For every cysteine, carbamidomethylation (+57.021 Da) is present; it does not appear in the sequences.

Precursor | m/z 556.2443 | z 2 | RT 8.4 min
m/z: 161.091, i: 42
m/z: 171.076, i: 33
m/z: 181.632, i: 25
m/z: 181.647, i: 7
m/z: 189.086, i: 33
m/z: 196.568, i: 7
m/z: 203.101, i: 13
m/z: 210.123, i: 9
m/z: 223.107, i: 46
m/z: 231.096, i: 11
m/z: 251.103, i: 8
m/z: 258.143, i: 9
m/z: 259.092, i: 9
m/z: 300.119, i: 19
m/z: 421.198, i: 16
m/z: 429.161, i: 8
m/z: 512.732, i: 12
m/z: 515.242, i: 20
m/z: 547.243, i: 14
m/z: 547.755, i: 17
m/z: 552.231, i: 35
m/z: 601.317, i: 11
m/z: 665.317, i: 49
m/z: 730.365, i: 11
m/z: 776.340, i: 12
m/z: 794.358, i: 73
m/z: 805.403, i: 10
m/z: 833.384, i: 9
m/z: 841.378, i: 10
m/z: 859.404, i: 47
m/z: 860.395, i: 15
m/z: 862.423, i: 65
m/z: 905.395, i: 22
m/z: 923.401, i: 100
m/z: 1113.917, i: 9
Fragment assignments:
552.231 y4
665.317 y5
794.358 y6
923.401 y7
512.732 y8++
189.086 b2
258.143 y2-H2O
601.317 y5-CH4SO
776.340 y6-H2O
859.404 y7-CH4SO
905.395 y7-H2O
171.076 b2-H2O
300.119 b3-H2O
429.161 b4-H2O
161.091 a2
547.243 parent-H2O++
203.101 TE-CO internal
231.096 TE internal
259.092 EE internal
Possible sequences:
1. STEEIM(ox)EEK - near certain, 99%
Mods: oxidation on M6; Precursor mass error: -0.9 ppm; Intensity explained: 66%; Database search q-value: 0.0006; Precursor neutral mass: 1110.474 Da

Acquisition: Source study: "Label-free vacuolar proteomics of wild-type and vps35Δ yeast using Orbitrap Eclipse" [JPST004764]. The analysed material came from Saccharomyces cerevisiae. Sample details: strain: BY4741; material: isolated vacuoles; genotype: vps35 deletion; time: stationary phase. Digestion was done with trypsin. For these measurements the instrument was Orbitrap Eclipse and fragmentation was done by HCD.